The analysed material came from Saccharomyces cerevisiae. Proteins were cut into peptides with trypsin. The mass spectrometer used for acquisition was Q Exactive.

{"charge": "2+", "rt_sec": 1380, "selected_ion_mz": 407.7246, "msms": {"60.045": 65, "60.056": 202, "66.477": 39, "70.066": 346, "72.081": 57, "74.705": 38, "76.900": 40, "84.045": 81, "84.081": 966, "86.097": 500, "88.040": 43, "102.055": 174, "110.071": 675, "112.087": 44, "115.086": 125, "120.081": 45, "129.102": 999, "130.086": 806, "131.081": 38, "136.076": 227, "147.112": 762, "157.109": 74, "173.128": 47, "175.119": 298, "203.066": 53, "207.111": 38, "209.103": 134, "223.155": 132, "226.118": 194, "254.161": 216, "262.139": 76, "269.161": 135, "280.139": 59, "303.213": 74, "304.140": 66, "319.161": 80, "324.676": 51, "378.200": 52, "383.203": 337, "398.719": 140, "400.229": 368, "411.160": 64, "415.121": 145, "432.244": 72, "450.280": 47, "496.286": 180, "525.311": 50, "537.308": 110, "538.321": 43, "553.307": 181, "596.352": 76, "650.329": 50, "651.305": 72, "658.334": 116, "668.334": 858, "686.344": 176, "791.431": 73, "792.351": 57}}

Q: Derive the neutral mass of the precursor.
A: Evaluating 2 × (m/z − 1.00728) gives 813.435 Da.

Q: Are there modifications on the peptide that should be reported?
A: No, none.

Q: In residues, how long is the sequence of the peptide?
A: Number of residues: 7.

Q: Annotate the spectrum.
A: y1 +K 147.112, y2 +D 262.139, y3 +G 319.161, y4 +L 432.244, y6 +PE 658.334, b2 +RP 254.161, b3 +E 383.203, b4 +L 496.286, b5 +G 553.307, b6 +D 668.334, y1-H2O 129.102, y1-NH3 130.086, b6-H2O 650.329, b6-NH3 651.305, a5 525.311, precursor-H2O(2+) 398.719, imm(P) 70.066, imm(E-H2O) 84.045, imm(K-NH3) 84.081, imm(L/I) 86.097, imm(D) 88.040, imm(E) 102.055, imm(R-NH3) 112.087

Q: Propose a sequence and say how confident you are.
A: RPELGDK, 99%

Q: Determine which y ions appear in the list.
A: y1, y2, y3, y4 and y6.

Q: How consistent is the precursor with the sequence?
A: The m/z should be 407.7245 in theory, so the error is +0.2 ppm.